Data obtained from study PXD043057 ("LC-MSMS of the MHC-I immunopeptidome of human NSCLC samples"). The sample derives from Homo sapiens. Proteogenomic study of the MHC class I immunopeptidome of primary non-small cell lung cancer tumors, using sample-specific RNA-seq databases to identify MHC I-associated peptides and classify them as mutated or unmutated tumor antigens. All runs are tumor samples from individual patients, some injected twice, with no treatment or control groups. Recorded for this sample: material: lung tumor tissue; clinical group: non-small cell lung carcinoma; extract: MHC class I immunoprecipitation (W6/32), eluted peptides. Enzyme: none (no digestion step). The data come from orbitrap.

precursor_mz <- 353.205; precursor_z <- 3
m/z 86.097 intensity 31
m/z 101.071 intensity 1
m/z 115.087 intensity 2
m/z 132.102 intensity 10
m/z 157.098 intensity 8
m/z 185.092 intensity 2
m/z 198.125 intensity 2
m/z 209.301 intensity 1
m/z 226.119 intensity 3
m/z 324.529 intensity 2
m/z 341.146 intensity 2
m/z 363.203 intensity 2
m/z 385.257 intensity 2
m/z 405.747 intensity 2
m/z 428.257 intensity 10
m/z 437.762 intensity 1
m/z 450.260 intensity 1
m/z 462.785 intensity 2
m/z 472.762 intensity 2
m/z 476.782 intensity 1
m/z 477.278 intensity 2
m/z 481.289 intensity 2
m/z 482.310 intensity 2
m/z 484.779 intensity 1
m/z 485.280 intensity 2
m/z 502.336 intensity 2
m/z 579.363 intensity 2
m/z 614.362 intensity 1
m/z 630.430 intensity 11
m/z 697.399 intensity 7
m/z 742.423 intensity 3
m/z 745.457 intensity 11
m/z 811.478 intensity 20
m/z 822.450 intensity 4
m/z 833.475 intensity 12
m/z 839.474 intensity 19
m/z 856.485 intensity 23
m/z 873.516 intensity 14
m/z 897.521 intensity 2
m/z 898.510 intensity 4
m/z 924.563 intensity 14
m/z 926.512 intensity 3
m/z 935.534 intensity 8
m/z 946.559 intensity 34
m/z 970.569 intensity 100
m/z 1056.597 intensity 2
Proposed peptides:
* SPQDKRTLL, 99%
PTMs: none | Chemical formula: C45H80N14O15 | Monoisotopic mass: 1056.5928 Da | Share of listed intensity explained: 61% | Bonds covered: 6 of 8 | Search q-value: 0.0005 | Source protein: TBC1 domain family member 15 (TBC1D15, Q8TC07) | Residues: 186-194
Fragment ions:
m/z 86.097 intensity 31 assignment imm(L/I)
m/z 101.071 intensity 1 assignment imm(Q)
m/z 115.087 intensity 2 assignment none
m/z 132.102 intensity 10 assignment y1
m/z 157.098 intensity 8 assignment a2
m/z 185.092 intensity 2 assignment b2
m/z 198.125 intensity 2 assignment internal-PQ-CO
m/z 209.301 intensity 1 assignment none
m/z 226.119 intensity 3 assignment internal-PQ
m/z 324.529 intensity 2 assignment none
m/z 341.146 intensity 2 assignment internal-PQD
m/z 363.203 intensity 2 assignment none
m/z 385.257 intensity 2 assignment none
m/z 405.747 intensity 2 assignment none
m/z 428.257 intensity 10 assignment y7-H2O 2+
m/z 437.762 intensity 1 assignment none
m/z 450.260 intensity 1 assignment none
m/z 462.785 intensity 2 assignment none
m/z 472.762 intensity 2 assignment none
m/z 476.782 intensity 1 assignment y8-H2O 2+
m/z 477.278 intensity 2 assignment y8-NH3 2+
m/z 481.289 intensity 2 assignment none
m/z 482.310 intensity 2 assignment none
m/z 484.779 intensity 1 assignment none
m/z 485.280 intensity 2 assignment none
m/z 502.336 intensity 2 assignment y4
m/z 579.363 intensity 2 assignment none
m/z 614.362 intensity 1 assignment none
m/z 630.430 intensity 11 assignment y5
m/z 697.399 intensity 7 assignment none
m/z 742.423 intensity 3 assignment none
m/z 745.457 intensity 11 assignment y6
m/z 811.478 intensity 20 assignment none
m/z 822.450 intensity 4 assignment none
m/z 833.475 intensity 12 assignment none
m/z 839.474 intensity 19 assignment none
m/z 856.485 intensity 23 assignment y7-NH3
m/z 873.516 intensity 14 assignment y7
m/z 897.521 intensity 2 assignment none
m/z 898.510 intensity 4 assignment a8
m/z 924.563 intensity 14 assignment none
m/z 926.512 intensity 3 assignment b8
m/z 935.534 intensity 8 assignment none
m/z 946.559 intensity 34 assignment none
m/z 970.569 intensity 100 assignment y8
m/z 1056.597 intensity 2 assignment none
Another precursor seems to contribute: IPRNPPPRL (3+, m/z 353.89): y3 385.257, b4 481.289, y4 482.310, y5 579.363, y8 946.559